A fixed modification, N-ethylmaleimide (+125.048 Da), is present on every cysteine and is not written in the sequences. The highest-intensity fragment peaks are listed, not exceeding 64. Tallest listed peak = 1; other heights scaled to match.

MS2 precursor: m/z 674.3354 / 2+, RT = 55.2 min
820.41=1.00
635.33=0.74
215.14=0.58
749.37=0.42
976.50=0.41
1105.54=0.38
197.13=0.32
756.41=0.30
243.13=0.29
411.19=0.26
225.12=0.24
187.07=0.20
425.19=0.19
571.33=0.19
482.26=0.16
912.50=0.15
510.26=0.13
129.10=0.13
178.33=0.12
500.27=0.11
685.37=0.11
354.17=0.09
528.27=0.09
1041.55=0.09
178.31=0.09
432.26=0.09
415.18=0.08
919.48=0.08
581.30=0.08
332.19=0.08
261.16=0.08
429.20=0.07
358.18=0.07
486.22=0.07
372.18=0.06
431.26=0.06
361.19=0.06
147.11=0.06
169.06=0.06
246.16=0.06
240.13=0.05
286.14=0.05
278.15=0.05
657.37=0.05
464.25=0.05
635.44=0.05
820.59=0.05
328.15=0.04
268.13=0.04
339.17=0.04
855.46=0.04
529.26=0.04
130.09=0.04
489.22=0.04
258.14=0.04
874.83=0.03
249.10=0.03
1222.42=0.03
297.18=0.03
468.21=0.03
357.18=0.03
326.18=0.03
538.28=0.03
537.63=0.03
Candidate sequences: {"ELEGVANPIM[Oxidation]MK": "highly likely", "ELEGVANPIMM[Oxidation]K": "less likely"}
Same sequence; the site is what is uncertain.
Modifications: oxidation on M10 | Calculated mass: 1346.6574 Da | Precursor error: -0.9 ppm | Bonds covered: 10 of 11 | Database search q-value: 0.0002 | Observed mass: 1346.656 Da | Stretches of unproven order: E1-L2
Fragment ions (first sequence): y7 at 820.41, y5 at 635.33, a2 at 215.14, y6 at 749.37, y9 at 976.50, y10 at 1105.54, y7-CH4SO at 756.41, b2 at 243.13, b4-H2O at 411.19, b2-H2O at 225.12, internal EG at 187.07, y3 at 425.19, y5-CH4SO at 571.33, y9-CH4SO at 912.50, b5-H2O at 510.26, y1-H2O at 129.10, a5 at 500.27, y6-CH4SO at 685.37, b3-H2O at 354.17, b5 at 528.27, y10-CH4SO at 1041.55, y8 at 919.48, b6-H2O at 581.30, b4 at 429.20, internal PIM[Oxidation] at 358.18, b3 at 372.18, y3-CH4SO at 361.19, y1 at 147.11, internal EG-H2O at 169.06, internal EGV at 286.14, y2 at 278.15, internal EGV-H2O at 268.13, y1-NH3 at 130.09, internal PIM[Oxidation]M at 489.22, internal EGVA at 357.18, y4 at 538.28

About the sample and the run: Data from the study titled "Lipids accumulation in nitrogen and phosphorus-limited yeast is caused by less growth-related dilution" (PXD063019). Species listed for the study: Yarrowia lipolytica and Rhodotorula toruloides. Recorded for this sample: strain: IFO0880; material: cells; method: label-free data-dependent acquisition, Orbitrap Fusion Lumos. The protease here was trypsin. Fragmentation was carried out by HCD.